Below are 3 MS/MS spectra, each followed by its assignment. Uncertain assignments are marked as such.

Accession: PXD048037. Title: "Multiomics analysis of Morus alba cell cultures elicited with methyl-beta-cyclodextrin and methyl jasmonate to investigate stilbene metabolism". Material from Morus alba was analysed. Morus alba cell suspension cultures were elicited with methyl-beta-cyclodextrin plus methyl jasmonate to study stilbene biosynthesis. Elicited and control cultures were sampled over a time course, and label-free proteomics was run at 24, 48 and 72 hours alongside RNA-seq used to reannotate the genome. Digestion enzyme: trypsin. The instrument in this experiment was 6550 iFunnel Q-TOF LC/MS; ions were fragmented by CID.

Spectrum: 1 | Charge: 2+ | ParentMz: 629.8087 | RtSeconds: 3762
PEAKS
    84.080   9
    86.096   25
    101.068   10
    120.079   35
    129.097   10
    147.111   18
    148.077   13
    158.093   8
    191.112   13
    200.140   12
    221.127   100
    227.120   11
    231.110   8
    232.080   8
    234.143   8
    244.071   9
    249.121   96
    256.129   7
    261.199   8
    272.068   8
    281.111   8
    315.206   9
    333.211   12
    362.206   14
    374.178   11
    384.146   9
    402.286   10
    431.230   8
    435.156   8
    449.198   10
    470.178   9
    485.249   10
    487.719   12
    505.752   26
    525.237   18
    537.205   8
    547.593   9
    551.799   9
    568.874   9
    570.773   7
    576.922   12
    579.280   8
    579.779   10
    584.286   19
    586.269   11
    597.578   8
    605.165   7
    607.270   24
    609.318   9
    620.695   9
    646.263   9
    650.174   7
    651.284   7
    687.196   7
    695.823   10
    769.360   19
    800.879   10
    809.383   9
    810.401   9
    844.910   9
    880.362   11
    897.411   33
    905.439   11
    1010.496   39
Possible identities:
1. TFLQC(cam)FESVK (confident, 99%)
Bond coverage: 7 of 9 | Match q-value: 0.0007
Marked peaks: 84.080 imm K-NH3; 86.096 imm L/I; 120.079 imm F; 147.111 y_1; 221.127 a_2; 231.110 b_2-H2O; 249.121 b_2; 315.206 y_3-H2O; 333.211 y_3; 362.206 b_3; 505.752 y_8++; 570.773 y_9-NH3++; 579.280 y_9++; 579.779 y_9++ isotope; 609.318 y_5; 769.360 y_6; 897.411 y_7; 1010.496 y_8

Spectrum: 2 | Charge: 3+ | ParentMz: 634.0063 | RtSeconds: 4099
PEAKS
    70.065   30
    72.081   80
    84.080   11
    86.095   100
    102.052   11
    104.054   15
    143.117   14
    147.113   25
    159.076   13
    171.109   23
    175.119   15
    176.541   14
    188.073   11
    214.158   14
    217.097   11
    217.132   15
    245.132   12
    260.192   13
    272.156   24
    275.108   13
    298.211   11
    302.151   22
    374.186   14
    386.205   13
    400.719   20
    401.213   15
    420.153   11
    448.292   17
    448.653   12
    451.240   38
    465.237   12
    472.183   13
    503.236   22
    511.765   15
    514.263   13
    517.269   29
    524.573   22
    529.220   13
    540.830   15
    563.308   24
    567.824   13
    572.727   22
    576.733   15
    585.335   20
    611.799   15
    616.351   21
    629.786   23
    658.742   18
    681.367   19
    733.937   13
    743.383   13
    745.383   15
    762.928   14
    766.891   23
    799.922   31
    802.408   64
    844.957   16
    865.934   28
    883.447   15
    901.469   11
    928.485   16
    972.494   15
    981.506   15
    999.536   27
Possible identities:
1. AVMIGLSQAGAVGEVDINR (confident, 99%)
Bond coverage: 11 of 18 | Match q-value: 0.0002
Marked peaks: 72.081 imm V; 86.095 imm L/I; 104.054 imm M; 143.117 a_2; 171.109 b_2; 175.119 y_1; 245.132 internal-MI; 302.151 b_3; 451.240 y_8++; 517.269 y_4; 585.335 b_6; 616.351 y_5; 743.383 y_15++; 745.383 y_6; 799.922 y_16++; 802.408 y_7; 883.447 y_8-H2O; 901.469 y_8; 928.485 b_10; 972.494 y_9; 981.506 b_11-H2O; 999.536 b_11

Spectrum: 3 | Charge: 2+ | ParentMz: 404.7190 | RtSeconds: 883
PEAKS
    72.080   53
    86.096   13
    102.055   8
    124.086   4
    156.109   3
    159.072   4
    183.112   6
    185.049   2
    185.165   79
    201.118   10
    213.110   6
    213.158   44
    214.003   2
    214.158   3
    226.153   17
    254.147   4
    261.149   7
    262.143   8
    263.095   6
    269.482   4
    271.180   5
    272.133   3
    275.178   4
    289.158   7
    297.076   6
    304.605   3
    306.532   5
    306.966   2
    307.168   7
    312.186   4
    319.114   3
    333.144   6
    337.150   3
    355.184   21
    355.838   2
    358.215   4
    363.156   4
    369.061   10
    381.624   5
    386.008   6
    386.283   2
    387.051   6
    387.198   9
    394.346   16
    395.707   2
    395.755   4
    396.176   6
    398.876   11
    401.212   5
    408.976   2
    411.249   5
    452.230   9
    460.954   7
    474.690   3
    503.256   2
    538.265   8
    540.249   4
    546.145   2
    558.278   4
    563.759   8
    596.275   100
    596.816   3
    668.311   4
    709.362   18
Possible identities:
1. VIGSYGGR (likely, 80%)
Marked peaks: 72.080 imm V; 86.096 imm L/I; 185.165 a_2; 213.158 b_2; 272.133 y_3-NH3; 289.158 y_3; 355.184 y_7++; 395.707 parent-H2O++; 452.230 y_4; 596.275 y_6; 709.362 y_7